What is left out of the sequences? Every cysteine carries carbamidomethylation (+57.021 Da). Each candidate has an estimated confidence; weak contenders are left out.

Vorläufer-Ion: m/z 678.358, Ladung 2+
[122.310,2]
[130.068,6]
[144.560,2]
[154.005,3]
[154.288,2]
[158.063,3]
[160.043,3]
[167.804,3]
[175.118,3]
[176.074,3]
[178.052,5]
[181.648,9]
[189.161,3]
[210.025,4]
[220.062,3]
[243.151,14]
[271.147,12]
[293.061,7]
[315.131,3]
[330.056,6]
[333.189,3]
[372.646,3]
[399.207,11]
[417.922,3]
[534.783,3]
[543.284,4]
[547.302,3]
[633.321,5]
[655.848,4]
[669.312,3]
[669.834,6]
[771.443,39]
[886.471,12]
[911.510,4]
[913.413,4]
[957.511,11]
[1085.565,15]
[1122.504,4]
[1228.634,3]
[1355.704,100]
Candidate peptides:
1. [Delta:H(2)C(2)]-MLQADPNKVSAR (0.80)
2. another sequence or form (0.20)
Observed mass: 1354.701 Da
Fragment ions: a1 = 130.07 | b1 = 158.06 | y1 = 175.12 | a2 = 243.15 | b2 = 271.15 | int. QAD = 315.13 | y3 = 333.19 | b3 = 399.21 | y10^2 = 543.28 | p-17^2 = 669.83 | y7 = 771.44 | y8 = 886.47 | y9 = 957.51 | y10 = 1085.57 | p = 1355.70

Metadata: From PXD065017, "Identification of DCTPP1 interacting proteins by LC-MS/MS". Taxon: Homo sapiens. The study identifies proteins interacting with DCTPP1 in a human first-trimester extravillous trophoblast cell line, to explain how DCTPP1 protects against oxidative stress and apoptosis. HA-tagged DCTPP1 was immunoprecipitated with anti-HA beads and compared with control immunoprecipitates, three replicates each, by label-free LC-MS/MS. Recorded for this sample: strain: HTR-8/SVneo; material: cell lysate; treatment: anti-HA immunoprecipitation; extract: anti-HA immunoprecipitate, in-gel tryptic digest. Proteolysis was carried out with trypsin. What were the spectra measured on? Orbitrap Eclipse. Peaks come from MaxQuant's processed lists, in which most multiply charged fragments are given as 1+.